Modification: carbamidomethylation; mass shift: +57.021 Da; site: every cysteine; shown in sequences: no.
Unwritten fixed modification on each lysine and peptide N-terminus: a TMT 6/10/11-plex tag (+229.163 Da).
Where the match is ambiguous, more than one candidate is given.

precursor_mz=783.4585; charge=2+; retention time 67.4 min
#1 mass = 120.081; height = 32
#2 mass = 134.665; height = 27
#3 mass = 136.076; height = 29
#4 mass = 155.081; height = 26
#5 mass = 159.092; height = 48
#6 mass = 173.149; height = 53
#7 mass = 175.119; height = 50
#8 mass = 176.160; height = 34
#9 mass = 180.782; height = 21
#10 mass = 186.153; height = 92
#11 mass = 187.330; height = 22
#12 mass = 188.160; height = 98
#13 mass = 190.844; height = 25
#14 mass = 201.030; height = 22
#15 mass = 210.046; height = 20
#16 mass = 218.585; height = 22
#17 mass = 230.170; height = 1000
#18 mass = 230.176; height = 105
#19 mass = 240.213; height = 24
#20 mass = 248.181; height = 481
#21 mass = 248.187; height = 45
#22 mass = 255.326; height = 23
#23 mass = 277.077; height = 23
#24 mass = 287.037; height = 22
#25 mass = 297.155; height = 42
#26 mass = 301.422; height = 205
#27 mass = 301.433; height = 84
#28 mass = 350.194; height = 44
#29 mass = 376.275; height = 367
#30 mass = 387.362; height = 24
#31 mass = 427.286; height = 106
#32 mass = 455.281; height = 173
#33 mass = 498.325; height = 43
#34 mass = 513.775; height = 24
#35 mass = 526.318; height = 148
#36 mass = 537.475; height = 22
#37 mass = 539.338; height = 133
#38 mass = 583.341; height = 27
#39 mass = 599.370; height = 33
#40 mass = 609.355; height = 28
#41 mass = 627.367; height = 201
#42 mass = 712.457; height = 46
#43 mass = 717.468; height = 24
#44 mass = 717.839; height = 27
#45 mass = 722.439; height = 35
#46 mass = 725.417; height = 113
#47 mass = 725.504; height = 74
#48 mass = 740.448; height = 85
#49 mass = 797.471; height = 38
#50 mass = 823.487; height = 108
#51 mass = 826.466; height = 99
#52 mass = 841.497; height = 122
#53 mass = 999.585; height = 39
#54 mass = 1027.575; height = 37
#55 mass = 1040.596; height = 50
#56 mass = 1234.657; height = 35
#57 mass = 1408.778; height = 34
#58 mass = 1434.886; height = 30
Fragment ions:
376.275 y1
539.338 y2
725.417 y3
826.466 y4
1040.596 y6
455.281 b2
526.318 b3
627.367 b4
740.448 b5
841.497 b6
1027.575 b7
609.355 b4-H2O
722.439 b5-H2O
823.487 b6-H2O
427.286 a2
498.325 a3
599.370 a4
712.457 a5
999.585 a7
136.076 imm Y
159.092 imm W
230.170 intact tag
Top hit: PQATITWYK
ID confidence: 0.99
Monoisotopic mass: 1564.9019 Da | Mass error: +0.3 ppm | Intensity explained: 60% | Protein match: Basement membrane-specific heparan sulfate proteoglycan core protein (Hspg2, E9PZ16) | Protein positions: 2655-2663 | Order not shown by the fragments: P1-Q2

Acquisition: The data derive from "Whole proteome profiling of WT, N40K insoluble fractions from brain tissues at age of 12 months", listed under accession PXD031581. Organism: Mus musculus. Cleaved with trypsin. Acquisition: HCD on Q Exactive HF.